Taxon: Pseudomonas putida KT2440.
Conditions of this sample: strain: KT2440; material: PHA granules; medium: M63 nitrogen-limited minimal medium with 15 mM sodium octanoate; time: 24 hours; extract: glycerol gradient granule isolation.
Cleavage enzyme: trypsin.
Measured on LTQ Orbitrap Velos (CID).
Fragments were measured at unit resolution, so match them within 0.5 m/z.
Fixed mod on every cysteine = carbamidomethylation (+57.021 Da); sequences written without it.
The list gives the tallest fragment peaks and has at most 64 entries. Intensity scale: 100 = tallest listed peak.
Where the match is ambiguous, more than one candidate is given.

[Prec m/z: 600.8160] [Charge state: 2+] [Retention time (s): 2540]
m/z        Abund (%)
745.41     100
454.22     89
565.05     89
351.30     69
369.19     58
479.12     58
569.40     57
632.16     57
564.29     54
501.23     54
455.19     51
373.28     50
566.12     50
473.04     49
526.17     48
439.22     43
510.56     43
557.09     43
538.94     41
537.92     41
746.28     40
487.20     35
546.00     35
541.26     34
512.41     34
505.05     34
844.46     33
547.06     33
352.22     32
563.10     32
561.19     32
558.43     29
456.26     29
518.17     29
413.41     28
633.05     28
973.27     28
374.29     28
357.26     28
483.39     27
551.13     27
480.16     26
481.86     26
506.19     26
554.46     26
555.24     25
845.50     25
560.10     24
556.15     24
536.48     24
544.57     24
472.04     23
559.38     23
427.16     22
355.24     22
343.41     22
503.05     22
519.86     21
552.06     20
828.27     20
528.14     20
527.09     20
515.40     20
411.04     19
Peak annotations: 373.28: y3, 501.23: y4, 632.16: y5, 745.41: y6, 844.46: y7, 544.57: y9(2+), 357.26: b3, 569.40: b5, 828.27: b7, 355.24: y3-H2O, 439.22: b4-NH3, 633.05: y5+i, 746.28: y6+i
Best hit: LNEVLMQPEK
Est. probability: 99%
Precursor error: -3.8 ppm
Bonds covered: 6 of 9
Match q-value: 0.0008
Protein match: UDP-N-acetylglucosamine--N-acetylmuramyl-(pentapeptide) pyrophosphoryl-undecaprenol N-acetylglucosamine transferase (murG, Q88N76)
Location: 320-329
Precursor neutral mass: 1199.617 Da